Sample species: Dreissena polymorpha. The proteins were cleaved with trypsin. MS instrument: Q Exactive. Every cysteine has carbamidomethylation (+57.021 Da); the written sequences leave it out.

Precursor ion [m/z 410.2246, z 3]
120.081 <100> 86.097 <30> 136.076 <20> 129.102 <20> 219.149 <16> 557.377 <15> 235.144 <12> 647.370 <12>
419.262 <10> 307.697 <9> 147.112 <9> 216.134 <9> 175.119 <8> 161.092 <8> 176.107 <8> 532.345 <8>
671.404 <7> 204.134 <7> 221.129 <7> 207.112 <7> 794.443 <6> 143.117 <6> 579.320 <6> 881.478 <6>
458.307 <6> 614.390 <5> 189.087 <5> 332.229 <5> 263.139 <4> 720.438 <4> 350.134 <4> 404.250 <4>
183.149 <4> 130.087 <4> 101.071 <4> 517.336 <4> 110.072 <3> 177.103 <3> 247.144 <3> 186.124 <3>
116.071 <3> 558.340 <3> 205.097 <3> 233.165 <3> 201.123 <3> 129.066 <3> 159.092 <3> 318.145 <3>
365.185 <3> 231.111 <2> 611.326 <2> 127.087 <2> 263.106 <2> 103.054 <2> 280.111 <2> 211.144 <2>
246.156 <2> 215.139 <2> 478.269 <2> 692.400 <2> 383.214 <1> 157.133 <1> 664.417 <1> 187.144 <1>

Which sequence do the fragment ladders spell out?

The 3+ precursor at m/z 410.2246 corresponds to a neutral mass of 1227.652 Da.

y ladder from the C-terminus, baseline water + proton = 19.018:
y1 147.112: +128.094 = K
y2 204.134: +57.022 = G
y3 332.229: +128.095 = K
y4 419.262: +87.033 = S
y5 532.345: +113.083 = L/I
y6 647.370: +115.025 = D
y7 794.443: +147.073 = F
y8 881.478: +87.035 = S
Gap from the last y ion to MH+: 347.18 = an unresolved gap

These singly charged ions give only part of the sequence: [gap 347.18]SFDLSKGK. Mass does not tell L from I, so L stands for either.

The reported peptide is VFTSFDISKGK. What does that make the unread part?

347.18 Da is VFT, whose residues add up to 347.185.
Whole peptide: calculated 1227.650 Da, measured 1227.652.

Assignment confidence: near certain, 99%
Peak assignments:
86.097 imm L/I
120.081 imm F
129.102 y1-H2O
130.087 y1-NH3
147.112 y1
161.092 int. TS-CO
186.124 y2-H2O
189.087 int. TS
201.123 int. IS
204.134 y2
216.134 int. SK
219.149 a2
247.144 b2
332.229 y3
350.134 int. SFD
419.262 y4
532.345 y5
647.370 y6
794.443 y7
881.478 y8
Further peaks fit a co-eluting peptide: FGPLASVK [z=2] - b2 205.097, y4 404.250, y5 517.336, y6 614.390, y7 671.404